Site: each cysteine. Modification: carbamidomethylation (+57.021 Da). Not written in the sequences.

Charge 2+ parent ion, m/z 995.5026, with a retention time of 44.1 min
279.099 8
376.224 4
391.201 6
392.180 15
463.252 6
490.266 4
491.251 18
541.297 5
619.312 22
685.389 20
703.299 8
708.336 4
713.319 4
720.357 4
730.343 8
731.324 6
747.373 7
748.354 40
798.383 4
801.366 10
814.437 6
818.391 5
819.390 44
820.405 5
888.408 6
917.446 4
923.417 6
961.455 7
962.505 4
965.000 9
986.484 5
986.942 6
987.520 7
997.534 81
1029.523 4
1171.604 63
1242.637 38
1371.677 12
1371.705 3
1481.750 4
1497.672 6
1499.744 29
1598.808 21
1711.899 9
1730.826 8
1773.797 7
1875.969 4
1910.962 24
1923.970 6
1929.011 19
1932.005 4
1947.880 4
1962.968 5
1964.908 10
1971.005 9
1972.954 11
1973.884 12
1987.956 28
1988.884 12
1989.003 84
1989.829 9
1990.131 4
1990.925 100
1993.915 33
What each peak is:
1171.604  y10
819.390  b7
748.354  b6
1242.637  y11
1499.744  y13
619.312  b5
1598.808  y14
685.389  y6
491.251  b4
392.180  b3
1371.677  y12
1711.899  y15
279.099  b2
730.343  b6-H2O
961.455  y8
814.437  y7
731.324  b6-NH3
986.484  prec-H2O^2
1481.750  y13-H2O
1029.523  b9
376.224  int(YIV)
720.357  a6
713.319  int(PIM[Oxidation]EPE)
Rank 1: N[Deamidated]YIVQEAPIM[Oxidation]EPELQAK 95%
PTMs: deamidation on N1 and oxidation on M10
Elemental formula: C88H140N20O30S
Precursor error: +7.1 ppm
Matched intensity: 40%
Backbone bonds with an ion: 9 of 16
Precursor neutral mass: 1988.991 Da
Stretches of unproven order: N1-Y2, P8-I9, P12-K17

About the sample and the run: Material from Chryseobacterium nematophagum was analysed. Overnight culture supernatants were filtered and proteins precipitated with TCA, then digested with trypsin by FASP. Peptides were run by nanoLC on a C18 Aurora column coupled to a timsTOF HT in DDA-PASEF mode. Sample conditions: material: culture supernatant (secreted proteins); genotype: wild type; time: overnight culture; extract: TCA precipitation. Protein cleavage by trypsin. Measured on timsTOF HT.